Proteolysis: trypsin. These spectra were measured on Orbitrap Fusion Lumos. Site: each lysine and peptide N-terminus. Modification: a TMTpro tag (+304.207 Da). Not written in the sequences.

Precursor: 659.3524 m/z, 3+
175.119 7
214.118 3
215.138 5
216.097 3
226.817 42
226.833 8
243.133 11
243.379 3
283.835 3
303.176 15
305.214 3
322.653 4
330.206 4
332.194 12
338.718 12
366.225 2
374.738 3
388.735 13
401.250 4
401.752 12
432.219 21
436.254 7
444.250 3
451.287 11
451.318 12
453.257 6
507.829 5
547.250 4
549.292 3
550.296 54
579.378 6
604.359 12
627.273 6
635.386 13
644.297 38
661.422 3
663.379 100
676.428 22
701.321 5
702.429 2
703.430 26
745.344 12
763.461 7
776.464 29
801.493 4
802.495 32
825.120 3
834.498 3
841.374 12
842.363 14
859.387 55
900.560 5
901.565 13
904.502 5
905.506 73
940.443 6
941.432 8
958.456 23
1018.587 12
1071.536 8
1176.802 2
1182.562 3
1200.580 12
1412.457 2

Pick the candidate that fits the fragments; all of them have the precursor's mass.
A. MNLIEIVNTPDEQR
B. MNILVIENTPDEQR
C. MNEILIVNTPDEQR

Answer: A (MNLIEIVNTPDEQR).

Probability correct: 0.99
Peaks accounted for: y1 (175.119), y2 (303.176), y3 (432.219), y4 (547.250), y5 (644.297), y5++ (322.653), y6 (745.344), y7 (859.387), y8 (958.456), y9 (1071.536), y10 (1200.580), b1 (436.254), b2 (550.296), b3 (663.379), b4 (776.464), b5 (905.506), b6 (1018.587), y5-NH3 (627.273), y7-H2O (841.374), y7-NH3 (842.363), y8-H2O (940.443), y8-NH3 (941.432), y10-H2O (1182.562), a3 (635.386), int(VN) (214.118), int(IE-CO) (215.138), int(NT) (216.097), int(IE) (243.133), whole tag (305.214)
Probable co-eluting peptide: ALDVVVLEASPQK [z=3] - y1 (451.318), y2 (579.378), b3 (604.359), y3 (676.428), b4 (703.430), y4 (763.461), b5 (802.495), y5 (834.498), b6 (901.565)